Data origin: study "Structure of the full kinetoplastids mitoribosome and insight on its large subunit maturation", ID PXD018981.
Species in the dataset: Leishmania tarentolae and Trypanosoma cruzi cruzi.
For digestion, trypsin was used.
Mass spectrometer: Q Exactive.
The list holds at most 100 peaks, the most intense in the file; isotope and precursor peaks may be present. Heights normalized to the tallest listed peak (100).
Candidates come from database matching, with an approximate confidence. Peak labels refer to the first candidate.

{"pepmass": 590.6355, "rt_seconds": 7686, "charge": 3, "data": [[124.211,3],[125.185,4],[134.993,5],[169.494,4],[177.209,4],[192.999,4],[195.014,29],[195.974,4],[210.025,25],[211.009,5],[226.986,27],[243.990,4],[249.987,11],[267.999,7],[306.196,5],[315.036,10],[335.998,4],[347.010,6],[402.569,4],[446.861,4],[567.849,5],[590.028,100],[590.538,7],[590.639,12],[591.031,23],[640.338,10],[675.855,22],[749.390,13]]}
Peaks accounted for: {"640.338": "y10(2+)", "675.855": "y11(2+) +A", "749.390": "y12(2+) +F", "590.639": "precursor(3+)"}
Proposed sequence: TGNFAGFQPLRFMQR (uncertain)